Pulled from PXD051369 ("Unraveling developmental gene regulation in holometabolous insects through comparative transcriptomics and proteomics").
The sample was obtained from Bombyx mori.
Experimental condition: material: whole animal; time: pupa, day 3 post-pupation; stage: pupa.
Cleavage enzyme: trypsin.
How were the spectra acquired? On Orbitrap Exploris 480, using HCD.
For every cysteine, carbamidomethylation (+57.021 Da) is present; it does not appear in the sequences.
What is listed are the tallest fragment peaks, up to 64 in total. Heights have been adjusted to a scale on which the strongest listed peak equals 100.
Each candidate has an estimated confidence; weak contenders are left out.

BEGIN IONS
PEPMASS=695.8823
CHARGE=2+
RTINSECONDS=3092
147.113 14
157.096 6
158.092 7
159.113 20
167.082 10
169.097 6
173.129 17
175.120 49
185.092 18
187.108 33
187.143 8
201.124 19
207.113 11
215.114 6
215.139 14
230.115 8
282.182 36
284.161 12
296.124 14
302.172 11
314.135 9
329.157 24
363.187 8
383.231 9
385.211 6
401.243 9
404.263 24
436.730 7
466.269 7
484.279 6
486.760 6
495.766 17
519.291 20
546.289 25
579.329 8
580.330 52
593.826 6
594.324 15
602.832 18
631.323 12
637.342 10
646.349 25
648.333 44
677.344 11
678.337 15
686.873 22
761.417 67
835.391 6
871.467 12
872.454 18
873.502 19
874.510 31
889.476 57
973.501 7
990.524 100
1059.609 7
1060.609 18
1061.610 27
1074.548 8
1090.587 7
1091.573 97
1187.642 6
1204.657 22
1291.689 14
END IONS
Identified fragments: y1+ = 175.120, y3+ = 404.263, y4+ = 519.291, y5+ = 648.333, y6+ = 761.417, y7+ = 889.476, y8+ = 990.524, y8++ = 495.766, y9+ = 1091.573, y9++ = 546.289, y10+ = 1204.657, y10++ = 602.832, y11+ = 1291.689, y11++ = 646.349, b2+ = 187.108, b4+ = 401.243, y1-NH3+ = 158.092, y7-H2O+ = 871.467, y7-NH3+ = 872.454, y7-NH3++ = 436.730, y8-NH3+ = 973.501, y8-H2O++ = 486.760, y9-NH3+ = 1074.548, y10-H2O++ = 593.826, y10-NH3++ = 594.324, y11-H2O++ = 637.342, b2-H2O+ = 169.097, b3-H2O+ = 282.182, b4-H2O+ = 383.231, b5-H2O+ = 484.279, a2+ = 159.113, parent-H2O++ = 686.873, int SL-CO = 173.129, int SL = 201.124, int LT = 215.139, int TQ = 230.115, int SLT-H2O = 284.161, int SLT = 302.172
Matches:
1. VSLTTQLEDTKR, 99%
Mods: none; Matched intensity: 71%; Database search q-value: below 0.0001; Observed mass: 1389.750 Da; Order not fixed by the main ion series: T10-K11